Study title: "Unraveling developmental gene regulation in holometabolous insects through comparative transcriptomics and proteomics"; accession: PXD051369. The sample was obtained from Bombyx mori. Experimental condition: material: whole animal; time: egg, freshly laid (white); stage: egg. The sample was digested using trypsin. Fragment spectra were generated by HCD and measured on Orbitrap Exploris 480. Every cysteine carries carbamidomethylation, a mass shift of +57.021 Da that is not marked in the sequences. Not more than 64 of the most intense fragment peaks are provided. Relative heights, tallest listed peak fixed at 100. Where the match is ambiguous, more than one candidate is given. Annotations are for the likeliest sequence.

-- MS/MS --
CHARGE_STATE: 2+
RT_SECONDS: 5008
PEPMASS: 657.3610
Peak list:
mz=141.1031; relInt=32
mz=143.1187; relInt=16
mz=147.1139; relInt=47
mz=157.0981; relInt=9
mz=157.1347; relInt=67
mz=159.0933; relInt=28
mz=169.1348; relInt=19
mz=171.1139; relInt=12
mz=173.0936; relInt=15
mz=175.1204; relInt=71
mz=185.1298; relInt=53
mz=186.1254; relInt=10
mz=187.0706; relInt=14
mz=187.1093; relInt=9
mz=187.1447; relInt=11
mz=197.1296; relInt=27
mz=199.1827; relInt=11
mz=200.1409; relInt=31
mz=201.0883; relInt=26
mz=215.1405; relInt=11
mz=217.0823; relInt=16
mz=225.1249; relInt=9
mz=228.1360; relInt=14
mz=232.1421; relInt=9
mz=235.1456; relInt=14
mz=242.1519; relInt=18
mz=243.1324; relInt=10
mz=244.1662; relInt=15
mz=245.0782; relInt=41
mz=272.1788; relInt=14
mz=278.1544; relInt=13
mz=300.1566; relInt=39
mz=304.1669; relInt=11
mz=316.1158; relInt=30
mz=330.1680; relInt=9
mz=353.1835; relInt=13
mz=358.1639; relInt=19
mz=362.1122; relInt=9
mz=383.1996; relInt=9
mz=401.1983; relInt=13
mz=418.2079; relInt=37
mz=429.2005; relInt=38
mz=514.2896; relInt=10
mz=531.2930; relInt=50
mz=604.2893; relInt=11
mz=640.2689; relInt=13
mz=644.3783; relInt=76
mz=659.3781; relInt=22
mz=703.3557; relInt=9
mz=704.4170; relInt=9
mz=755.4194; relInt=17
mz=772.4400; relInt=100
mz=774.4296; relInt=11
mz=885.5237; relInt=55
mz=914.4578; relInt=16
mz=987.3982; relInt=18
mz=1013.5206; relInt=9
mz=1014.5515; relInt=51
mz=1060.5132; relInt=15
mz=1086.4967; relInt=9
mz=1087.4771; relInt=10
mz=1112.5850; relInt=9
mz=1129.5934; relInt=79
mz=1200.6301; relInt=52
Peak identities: a2 (157.1347), y1 (175.1204), b2 (185.1298), IN-28 internal (200.1409), DE-28 internal (217.0823), IN internal (228.1360), LQ internal (242.1519), DE internal (245.0782), b3 (300.1566), y2 (304.1669), ADE internal (316.1158), DEL internal (358.1639), y3 (418.2079), b4 (429.2005), y4 (531.2930), y5 (644.3783), y6 (772.4400), y7 (885.5237), y9 (1129.5934), y10 (1200.6301)
Suggested sequence: IADELQLINER (very high, 99%)
Formula: C56H96N16O20
Theoretical neutral mass: 1312.6987 Da
Error: +6.7 ppm
Share of listed intensity explained: 57%
Observed mass: 1312.707 Da
Stretches of unproven order: none